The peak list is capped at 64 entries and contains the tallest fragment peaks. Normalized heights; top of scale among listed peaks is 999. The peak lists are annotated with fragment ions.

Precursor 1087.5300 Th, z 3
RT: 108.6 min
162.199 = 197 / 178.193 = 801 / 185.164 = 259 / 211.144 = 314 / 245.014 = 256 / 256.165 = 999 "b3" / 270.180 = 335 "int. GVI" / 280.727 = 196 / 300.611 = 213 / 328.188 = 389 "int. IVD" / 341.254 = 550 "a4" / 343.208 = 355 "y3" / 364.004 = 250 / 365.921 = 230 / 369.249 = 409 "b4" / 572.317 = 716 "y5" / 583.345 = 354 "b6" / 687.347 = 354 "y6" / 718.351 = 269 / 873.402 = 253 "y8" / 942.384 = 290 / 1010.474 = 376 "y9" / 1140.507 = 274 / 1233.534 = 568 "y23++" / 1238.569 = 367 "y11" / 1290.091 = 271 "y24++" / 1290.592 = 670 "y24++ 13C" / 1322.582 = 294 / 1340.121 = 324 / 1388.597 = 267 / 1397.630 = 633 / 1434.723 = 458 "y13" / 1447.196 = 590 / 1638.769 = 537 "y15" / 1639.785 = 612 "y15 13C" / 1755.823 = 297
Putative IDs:
1. VGVIVDVLSDTASNHN[Deamidated]GFPVVEHADDTQPAR [35%]
Observed mass: 3259.568 Da

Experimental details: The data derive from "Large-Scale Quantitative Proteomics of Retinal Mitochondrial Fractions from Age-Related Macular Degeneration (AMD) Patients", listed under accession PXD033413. The origin of the sample is Homo sapiens. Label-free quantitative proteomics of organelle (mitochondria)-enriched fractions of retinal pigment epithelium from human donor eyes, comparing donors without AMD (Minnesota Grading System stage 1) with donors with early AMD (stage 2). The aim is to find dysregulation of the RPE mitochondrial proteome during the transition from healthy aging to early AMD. Cleaved with trypsin. Recorded on Orbitrap Fusion Lumos.